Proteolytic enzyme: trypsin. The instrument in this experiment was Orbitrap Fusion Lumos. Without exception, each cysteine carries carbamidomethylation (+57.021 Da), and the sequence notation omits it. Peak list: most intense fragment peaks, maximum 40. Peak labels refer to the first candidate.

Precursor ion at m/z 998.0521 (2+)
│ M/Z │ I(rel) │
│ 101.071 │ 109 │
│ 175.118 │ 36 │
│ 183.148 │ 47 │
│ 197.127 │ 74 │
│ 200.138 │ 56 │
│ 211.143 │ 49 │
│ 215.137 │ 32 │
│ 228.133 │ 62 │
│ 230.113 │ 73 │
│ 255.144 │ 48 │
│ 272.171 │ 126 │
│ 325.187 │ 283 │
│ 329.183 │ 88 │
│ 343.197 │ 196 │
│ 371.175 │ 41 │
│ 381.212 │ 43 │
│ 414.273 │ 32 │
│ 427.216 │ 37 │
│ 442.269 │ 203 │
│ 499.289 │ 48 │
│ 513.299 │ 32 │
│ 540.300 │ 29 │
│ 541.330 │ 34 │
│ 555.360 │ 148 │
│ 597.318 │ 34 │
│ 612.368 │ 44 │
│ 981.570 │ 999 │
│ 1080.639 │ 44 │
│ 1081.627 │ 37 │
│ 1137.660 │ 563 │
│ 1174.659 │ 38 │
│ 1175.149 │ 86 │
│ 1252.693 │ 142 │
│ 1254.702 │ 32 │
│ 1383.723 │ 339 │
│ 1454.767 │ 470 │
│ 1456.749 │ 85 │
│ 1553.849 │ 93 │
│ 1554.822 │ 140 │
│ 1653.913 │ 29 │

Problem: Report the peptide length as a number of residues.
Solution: It contains 19 residues.

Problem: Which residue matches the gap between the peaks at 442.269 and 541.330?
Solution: The match is valine (V): gap 99.061, residue mass 99.068.

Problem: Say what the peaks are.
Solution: y1 +R 175.118 | y2 +P 272.171 | y5 +LGL 555.360 | y9 981.570 | y10 +V 1080.639 | y11 +G 1137.660 | y12 +D 1252.693 | y13 +M 1383.723 | y14 +A 1454.767 | b2 +LT 215.137 | b3 +Q 343.197 | b4 +V 442.269 | b5 +V 541.330 | b6 +A 612.368 | y2-NH3 255.144 | b2-H2O 197.127 | b3-H2O 325.187 | a4 414.273 | int(LP-CO) 183.148 | int(QV-CO) 200.138 | int(LP) 211.143 | int(QV) 228.133 | int(TQ) 230.113 | int(TQV) 329.183 | int(PSLE) 427.216 | int(PSLEL) 540.300 | immonium Q 101.071

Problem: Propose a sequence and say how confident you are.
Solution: LTQVVAMDGVPSLELGLPR [firm]